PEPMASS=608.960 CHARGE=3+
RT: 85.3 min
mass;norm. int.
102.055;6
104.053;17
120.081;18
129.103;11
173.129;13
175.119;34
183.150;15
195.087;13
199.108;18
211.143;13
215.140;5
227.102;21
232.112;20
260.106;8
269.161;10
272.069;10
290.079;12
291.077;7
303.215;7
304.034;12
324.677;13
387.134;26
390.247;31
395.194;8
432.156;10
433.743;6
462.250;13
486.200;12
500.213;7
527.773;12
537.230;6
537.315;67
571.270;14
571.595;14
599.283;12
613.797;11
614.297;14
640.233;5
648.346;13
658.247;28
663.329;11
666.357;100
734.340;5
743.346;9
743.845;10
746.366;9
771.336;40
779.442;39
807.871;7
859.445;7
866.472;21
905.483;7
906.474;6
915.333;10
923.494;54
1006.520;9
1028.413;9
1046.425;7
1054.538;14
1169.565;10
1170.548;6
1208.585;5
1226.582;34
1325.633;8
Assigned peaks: 175.119 (y1 +R), 303.215 (y2 +K), 390.247 (y3 +S), 537.315 (y4 +F), 269.161 (y4(2+)), 666.357 (y5 +E), 779.442 (y6 +L), 866.472 (y7 +S), 433.743 (y7(2+)), 923.494 (y8 +G), 462.250 (y8(2+)), 1054.538 (y9 +M), 527.773 (y9(2+)), 1169.565 (y10 +D), 1226.582 (y11 +G), 613.797 (y11(2+)), 663.329 (y12(2+) +V), 743.346 (y13(2+) +C[Carbamidomethyl]), 807.871 (y14(2+) +E), 211.143 (b2 +LP), 500.213 (b4 +EC[Carbamidomethyl]), 599.283 (b5 +V), 771.336 (b7 +GD), 1046.425 (b10 +MGS), 648.346 (y5-H2O), 324.677 (y5-H2O(2+)), 905.483 (y8-H2O), 906.474 (y8-NH3), 1208.585 (y11-H2O), 734.340 (y13-H2O(2+)), 1028.413 (b10-H2O), 183.150 (a2), 199.108 (int PE-CO), 227.102 (int PE), 232.112 (int C[Carbamidomethyl]V-CO), 260.106 (int C[Carbamidomethyl]V), 272.069 (int EC[Carbamidomethyl]-H2O), 290.079 (int EC[Carbamidomethyl]), 387.134 (int PEC[Carbamidomethyl]), 432.156 (int C[Carbamidomethyl]VGD), 486.200 (int PEC[Carbamidomethyl]V), 658.247 (int PEC[Carbamidomethyl]VGD), 102.055 (E immonium), 104.053 (M immonium), 120.081 (F immonium), 614.297 (y11(2+) isotope), 743.845 (y13(2+) isotope)
Best match: LPEC[Carbamidomethyl]VGDMGSLEFSKR [99%]
Explained intensity: 85%
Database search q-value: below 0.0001
Taxon: Helicobacter cinaedi
Observed mass: 1823.858 Da
Order taken from the database: L1-P2

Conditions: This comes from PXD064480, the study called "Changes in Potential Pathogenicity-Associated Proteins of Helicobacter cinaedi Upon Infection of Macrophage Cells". Sample source (organism): Helicobacter cinaedi CCUG 18818 = ATCC BAA-847. Recorded for this sample: strain: ATCC BAA-847. Protease: trypsin. MS used: Q Exactive HF.